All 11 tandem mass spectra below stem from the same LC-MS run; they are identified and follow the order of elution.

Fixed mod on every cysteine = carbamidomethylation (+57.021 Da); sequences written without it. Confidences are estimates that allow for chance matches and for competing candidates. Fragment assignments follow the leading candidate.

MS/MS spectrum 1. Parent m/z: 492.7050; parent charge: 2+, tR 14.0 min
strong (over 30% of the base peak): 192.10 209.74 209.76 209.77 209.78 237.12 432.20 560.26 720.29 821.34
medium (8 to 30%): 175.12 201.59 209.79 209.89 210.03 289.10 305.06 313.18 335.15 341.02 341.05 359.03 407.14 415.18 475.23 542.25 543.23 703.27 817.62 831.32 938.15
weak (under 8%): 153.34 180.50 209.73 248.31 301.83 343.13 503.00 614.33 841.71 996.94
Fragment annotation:
y1 +R: 175.12
y2 +C: 335.15
y3 +P: 432.20
y4 +Q: 560.26
y5 +C: 720.29
y6 +T: 821.34
y3-NH3: 415.18
y4-H2O: 542.25
y4-NH3: 543.23
y5-NH3: 703.27
b3-H2O: 407.14
a2: 237.12
internal CQ: 289.10
Potential peptides:
* YTCQPCR, probability 0.99

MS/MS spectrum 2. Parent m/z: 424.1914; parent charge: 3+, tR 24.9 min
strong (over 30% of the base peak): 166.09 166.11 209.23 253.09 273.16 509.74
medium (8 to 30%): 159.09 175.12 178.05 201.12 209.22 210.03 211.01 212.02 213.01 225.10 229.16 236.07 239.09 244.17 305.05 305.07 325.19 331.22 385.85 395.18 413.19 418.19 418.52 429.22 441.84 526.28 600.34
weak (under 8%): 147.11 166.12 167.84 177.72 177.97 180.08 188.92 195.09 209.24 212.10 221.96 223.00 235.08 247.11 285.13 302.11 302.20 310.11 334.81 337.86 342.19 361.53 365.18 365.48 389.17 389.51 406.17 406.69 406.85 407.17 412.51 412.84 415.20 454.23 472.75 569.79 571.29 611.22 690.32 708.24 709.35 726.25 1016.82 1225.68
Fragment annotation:
y1 +R: 175.12
y2 +R: 331.22
y2++: 166.11
y4++ +VD: 273.16
y8++: 509.74
y9+++ +H: 385.85
b2 +DH: 253.09
b3 +G: 310.11
b5 +DW: 611.22
b6 +D: 726.25
y3-NH3: 429.22
y6-NH3++: 415.20
b2-H2O: 235.08
b6-H2O: 708.24
a2: 225.10
p-H2O+++: 418.19
immonium W: 159.09
p-H2O+++ M+1: 418.52
Potential peptides:
* DHGDWDVDRR, probability 0.99

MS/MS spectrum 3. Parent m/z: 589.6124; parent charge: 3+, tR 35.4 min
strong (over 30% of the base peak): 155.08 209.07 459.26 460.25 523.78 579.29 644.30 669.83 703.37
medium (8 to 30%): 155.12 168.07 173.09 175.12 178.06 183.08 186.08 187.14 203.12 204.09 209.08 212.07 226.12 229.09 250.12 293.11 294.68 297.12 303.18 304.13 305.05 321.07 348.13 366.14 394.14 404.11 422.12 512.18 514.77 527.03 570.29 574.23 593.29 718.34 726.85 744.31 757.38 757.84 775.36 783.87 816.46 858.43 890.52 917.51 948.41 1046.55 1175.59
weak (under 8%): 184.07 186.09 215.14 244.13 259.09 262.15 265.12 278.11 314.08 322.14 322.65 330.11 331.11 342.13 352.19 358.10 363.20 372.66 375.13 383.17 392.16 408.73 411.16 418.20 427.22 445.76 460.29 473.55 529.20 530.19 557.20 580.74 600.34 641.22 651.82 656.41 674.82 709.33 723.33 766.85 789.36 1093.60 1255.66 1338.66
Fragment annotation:
y1 +R: 175.12
y2 +S: 262.15
y3 +T: 363.20
y4 +P: 460.25
y5++ +K: 294.68
y6 +D: 703.37
y6++: 352.19
y7 +L: 816.46
y7++: 408.73
y8 +T: 917.51
y8++: 459.26
y9 +E: 1046.55
y9++: 523.78
y10 +E: 1175.59
y11 +Y: 1338.66
y11++: 669.83
y12++ +N: 726.85
y13++ +N: 783.87
y9-H2O++: 514.77
y10-H2O++: 579.29
y12-NH3++: 718.34
y13-NH3++: 775.36
b2-H2O: 183.08
b3-H2O: 297.12
b4-H2O: 411.16
b5-H2O: 574.23
a2: 173.09
internal AN: 186.09
internal TL-CO: 187.14
internal TL: 215.14
internal NN: 229.09
internal DK: 244.13
internal NY-CO: 250.12
internal EE: 259.09
internal YE-CO: 265.12
internal NY: 278.11
internal YE: 293.11
internal NNY: 392.16
Potential peptides:
* EANNYEETLDKPTSR, probability 0.99

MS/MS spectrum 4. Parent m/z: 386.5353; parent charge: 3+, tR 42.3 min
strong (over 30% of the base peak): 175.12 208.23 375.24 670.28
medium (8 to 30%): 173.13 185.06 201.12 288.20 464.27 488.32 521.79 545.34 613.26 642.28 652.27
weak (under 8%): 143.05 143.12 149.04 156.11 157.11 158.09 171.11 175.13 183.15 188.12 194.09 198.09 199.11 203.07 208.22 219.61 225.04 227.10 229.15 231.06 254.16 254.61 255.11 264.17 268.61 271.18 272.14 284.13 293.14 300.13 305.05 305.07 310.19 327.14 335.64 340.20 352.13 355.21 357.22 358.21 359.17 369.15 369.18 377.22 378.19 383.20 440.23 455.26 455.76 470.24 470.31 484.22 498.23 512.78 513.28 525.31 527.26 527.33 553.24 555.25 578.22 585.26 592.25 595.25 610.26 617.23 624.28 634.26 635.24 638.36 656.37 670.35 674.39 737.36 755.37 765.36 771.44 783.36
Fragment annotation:
y1 +R: 175.12
y2 +L: 288.20
y3 +S: 375.24
y3++: 188.12
y4 +L: 488.32
y5 +G: 545.34
y6 +E: 674.39
y7 +P: 771.44
y8++ +R: 464.27
y9++ +D: 521.79
b2 +DD: 231.06
b3++ +R: 194.09
b4 +P: 484.22
b5 +E: 613.26
b6 +G: 670.28
b6++: 335.64
b7 +L: 783.36
y1-H2O: 157.11
y1-NH3: 158.09
y2-NH3: 271.18
y3-H2O: 357.22
y3-NH3: 358.21
y4-H2O: 470.31
y5-H2O: 527.33
y5-H2O++: 264.17
y6-H2O: 656.37
y7-H2O++: 377.22
y8-H2O++: 455.26
y8-NH3++: 455.76
y9-H2O++: 512.78
b3-H2O: 369.15
b5-H2O: 595.25
b6-H2O: 652.27
b7-H2O: 765.36
a2: 203.07
a3: 359.17
a5: 585.26
a6: 642.28
a7: 755.37
internal GL-CO: 143.12
internal GL: 171.11
internal LS-CO: 173.13
internal PE-CO: 199.11
internal LS: 201.12
internal PE: 227.10
internal RP: 254.16
internal DR: 272.14
internal PEG: 284.13
internal RPE: 383.20
internal RPEG: 440.23
internal DRPE: 498.23
Potential peptides:
* DDRPEGLSLR, probability 0.99

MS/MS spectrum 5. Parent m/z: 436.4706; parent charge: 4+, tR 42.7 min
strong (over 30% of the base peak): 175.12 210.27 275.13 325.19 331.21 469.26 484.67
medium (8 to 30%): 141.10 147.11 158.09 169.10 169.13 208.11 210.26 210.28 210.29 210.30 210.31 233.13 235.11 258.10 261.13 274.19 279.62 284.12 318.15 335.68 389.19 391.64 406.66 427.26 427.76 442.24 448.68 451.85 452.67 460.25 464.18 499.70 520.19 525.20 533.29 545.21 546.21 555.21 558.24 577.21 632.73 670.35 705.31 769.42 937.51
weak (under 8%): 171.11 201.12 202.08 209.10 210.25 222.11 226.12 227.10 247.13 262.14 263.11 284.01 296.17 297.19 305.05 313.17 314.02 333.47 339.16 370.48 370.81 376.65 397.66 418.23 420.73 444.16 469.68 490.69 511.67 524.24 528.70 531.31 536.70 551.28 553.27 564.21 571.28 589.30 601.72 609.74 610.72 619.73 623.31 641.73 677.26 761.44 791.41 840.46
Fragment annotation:
y1 +K: 147.11
y2 +D: 262.14
y5 +ASL: 533.29
y6 +H: 670.35
y6++: 335.68
y7 +V: 769.42
y8 +A: 840.46
y8++: 420.73
y9 +P: 937.51
y9++: 469.26
y9+++: 313.17
b2 +HH: 275.13
b4++ +PA: 222.11
b5 +D: 558.24
b5++: 279.62
b6 +F: 705.31
y9-H2O++: 460.25
a2: 247.13
internal PAD: 284.12
Potential peptides:
* HHPADFTPAVHASLDK, probability 0.99

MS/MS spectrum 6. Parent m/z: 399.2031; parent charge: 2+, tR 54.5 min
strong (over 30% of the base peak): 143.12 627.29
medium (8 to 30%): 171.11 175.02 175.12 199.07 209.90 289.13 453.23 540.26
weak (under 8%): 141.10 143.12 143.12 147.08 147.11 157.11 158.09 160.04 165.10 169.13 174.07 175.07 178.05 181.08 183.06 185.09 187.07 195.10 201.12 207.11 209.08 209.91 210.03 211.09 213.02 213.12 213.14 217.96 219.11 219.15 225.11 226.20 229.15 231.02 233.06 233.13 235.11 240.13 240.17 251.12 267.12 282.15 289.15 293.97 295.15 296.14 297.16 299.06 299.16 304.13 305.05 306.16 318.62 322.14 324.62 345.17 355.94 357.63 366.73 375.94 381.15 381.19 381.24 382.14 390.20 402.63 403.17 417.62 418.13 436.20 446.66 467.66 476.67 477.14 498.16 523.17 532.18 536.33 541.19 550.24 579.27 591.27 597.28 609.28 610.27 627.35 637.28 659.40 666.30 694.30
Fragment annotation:
y1 +R: 175.12
y2 +M: 306.16
y3 +F: 453.23
y4 +S: 540.26
y5 +S: 627.29
b2 +GL: 171.11
y1-H2O: 157.11
y1-NH3: 158.09
y2-NH3: 289.13
y3-NH3: 436.20
y5-H2O: 609.28
b3-H2O: 240.13
a2: 143.12
p-H2O++: 390.20
internal SS-CO: 147.08
internal SS: 175.07
internal LS: 201.12
internal SF-CO: 207.11
internal SF: 235.11
internal SSF-H2O: 304.13
internal SSF: 322.14
Potential peptides:
* GLSSFMR, probability 0.98

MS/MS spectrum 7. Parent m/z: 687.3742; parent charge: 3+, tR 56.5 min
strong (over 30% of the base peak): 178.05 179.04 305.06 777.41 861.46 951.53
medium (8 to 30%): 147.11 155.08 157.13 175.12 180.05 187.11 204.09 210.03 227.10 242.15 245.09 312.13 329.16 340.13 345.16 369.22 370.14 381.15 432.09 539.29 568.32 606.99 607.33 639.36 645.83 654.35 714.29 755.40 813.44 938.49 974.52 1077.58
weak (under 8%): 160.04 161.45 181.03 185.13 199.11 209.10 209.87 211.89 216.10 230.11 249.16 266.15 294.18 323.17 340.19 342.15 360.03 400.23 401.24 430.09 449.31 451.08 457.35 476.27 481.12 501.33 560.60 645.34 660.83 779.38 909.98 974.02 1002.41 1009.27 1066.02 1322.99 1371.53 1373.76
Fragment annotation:
y1 +R: 175.12
y3 +PQ: 400.23
y5 +PA: 568.32
y6 +A: 639.36
y10: 1077.58
y10++: 539.29
y14++: 777.41
y16++ +PA: 861.46
y17++ +P: 909.98
y17+++: 606.99
y18++ +G: 938.49
y19++ +A: 974.02
b2 +IA: 185.13
b3 +G: 242.15
a2: 157.13
internal PPA: 266.15
internal AGPP: 323.17
internal PLE: 340.19
internal PAPLEH: 645.34
y17+++ M+1: 607.33
y19++ M+1: 974.52
Potential peptides:
* IAGPPAPLEHPNQVAPAPQR, probability 0.99

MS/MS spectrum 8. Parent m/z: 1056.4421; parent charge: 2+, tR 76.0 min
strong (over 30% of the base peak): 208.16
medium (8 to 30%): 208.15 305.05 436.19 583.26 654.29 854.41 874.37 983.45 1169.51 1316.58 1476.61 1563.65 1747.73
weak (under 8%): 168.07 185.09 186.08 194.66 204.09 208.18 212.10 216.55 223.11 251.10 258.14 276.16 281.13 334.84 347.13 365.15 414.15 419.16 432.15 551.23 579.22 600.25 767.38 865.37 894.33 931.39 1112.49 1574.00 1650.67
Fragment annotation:
y2 +EK: 276.16
y3 +C: 436.19
y4 +F: 583.26
y5 +A: 654.29
y6 +L: 767.38
y7 +S: 854.41
y8 +E: 983.45
y9 +E: 1112.49
y10 +G: 1169.51
y11 +F: 1316.58
y12 +C: 1476.61
y13 +S: 1563.65
y14 +S: 1650.67
y15 +P: 1747.73
y15++: 874.37
y16++ +N: 931.39
b2 +YS: 251.10
b3 +N: 365.15
y2-H2O: 258.14
y3-NH3: 419.16
y15-H2O++: 865.37
b3-H2O: 347.13
a2: 223.11
internal PS: 185.09
internal NP: 212.10
internal PSSC: 432.15
internal PSSCF: 579.22
Potential peptides:
* YSNPSSCFGEESLAFCEK, probability 0.99

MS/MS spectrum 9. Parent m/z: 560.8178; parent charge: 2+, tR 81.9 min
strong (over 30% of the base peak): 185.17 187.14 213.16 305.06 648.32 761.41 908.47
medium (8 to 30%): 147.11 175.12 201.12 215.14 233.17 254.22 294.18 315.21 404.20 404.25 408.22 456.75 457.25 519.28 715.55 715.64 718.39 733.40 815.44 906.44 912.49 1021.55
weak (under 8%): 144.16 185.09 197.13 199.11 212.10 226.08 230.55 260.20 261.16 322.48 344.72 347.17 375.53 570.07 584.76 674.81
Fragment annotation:
y1 +K: 147.11
y2 +L: 260.20
y4 +GS: 404.25
y5 +D: 519.28
y6 +E: 648.32
y7 +L: 761.41
y8 +F: 908.47
y9 +L: 1021.55
b2 +VL: 213.16
a2: 185.17
internal SL: 201.12
internal LF-CO: 233.17
internal LF: 261.16
Potential peptides:
* VLFLEDGSLK, probability 0.99

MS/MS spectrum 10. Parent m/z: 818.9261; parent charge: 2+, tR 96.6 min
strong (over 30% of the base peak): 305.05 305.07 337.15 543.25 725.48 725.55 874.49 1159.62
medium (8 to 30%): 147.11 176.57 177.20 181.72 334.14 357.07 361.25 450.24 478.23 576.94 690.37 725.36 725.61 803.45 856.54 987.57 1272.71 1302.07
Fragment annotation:
y1 +K: 147.11
y3 +TL: 361.25
y6 +DDV: 690.37
y7 +I: 803.45
y8 +A: 874.49
y9 +I: 987.57
y11 +GD: 1159.62
y12 +L: 1272.71
b5: 478.23
a5: 450.24
Potential peptides:
* GSGYLGDIAIDDVTLK, probability 0.99

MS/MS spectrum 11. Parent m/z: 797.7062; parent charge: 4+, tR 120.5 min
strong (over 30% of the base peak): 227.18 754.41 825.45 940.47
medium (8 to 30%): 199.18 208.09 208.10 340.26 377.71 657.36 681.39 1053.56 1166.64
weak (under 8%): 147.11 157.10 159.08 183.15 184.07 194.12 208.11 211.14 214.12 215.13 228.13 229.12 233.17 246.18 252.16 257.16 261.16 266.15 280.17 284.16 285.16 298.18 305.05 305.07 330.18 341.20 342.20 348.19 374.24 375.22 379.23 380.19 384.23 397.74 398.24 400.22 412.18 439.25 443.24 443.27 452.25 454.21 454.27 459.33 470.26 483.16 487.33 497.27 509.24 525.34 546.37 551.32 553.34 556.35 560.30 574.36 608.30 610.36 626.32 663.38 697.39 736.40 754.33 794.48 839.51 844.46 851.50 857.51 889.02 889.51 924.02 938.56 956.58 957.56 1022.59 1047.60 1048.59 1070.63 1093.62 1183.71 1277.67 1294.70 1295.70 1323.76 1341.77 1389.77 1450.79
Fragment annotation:
y1 +K: 147.11
y2 +V: 246.18
y3 +E: 375.22
y5 +GQ: 560.30
y6 +P: 657.36
y7 +P: 754.41
y7++: 377.71
y8 +A: 825.45
y9 +D: 940.47
y10 +L: 1053.56
y11 +L: 1166.64
y12 +Q: 1294.70
y13++ +V: 697.39
y14 +G: 1450.79
y18++: 924.02
b2 +LL: 227.18
b3 +L: 340.26
b4 +F: 487.33
b5 +S: 574.36
b8 +PSV: 857.51
b9 +V: 956.58
b10 +N: 1070.63
b11 +L: 1183.71
b13 +GT: 1341.77
y7-H2O: 736.40
y12-NH3: 1277.67
b5-H2O: 556.35
b8-H2O: 839.51
b13-H2O: 1323.76
a2: 199.18
a4: 459.33
a5: 546.37
internal VG: 157.10
internal GT: 159.08
internal PL-CO: 183.15
internal PL: 211.14
internal VN: 214.12
internal NL: 228.13
internal LD: 229.12
internal LF-CO: 233.17
internal LF: 261.16
internal APP: 266.15
internal PLS-H2O: 280.17
internal PSV: 284.16
internal NLG: 285.16
internal PLS: 298.18
internal LFS-H2O: 330.18
internal LLD: 342.20
internal LFS: 348.19
internal LLF: 374.24
internal PPGQ: 380.19
internal VNLG: 384.23
internal GVQL: 398.24
internal SVVN: 400.22
internal PGQE: 412.18
internal PLSVG: 454.27
internal QLLD: 470.26
internal PSVVN: 497.27
internal PPGQE: 509.24
internal PLSVGV: 553.34
internal PPGQEV: 608.30
internal PSVVNL: 610.36
y12 M+1: 1295.70
Potential peptides:
* LLLFSPSVVNLGTPLSVGVQLLDAPPGQEVK, probability 0.99

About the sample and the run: Sample species: Mus musculus. Recorded for this sample: material: cerebrospinal fluid. Protease used: trypsin. The fragmentation method was HCD, and the measurements were made on Q Exactive HF.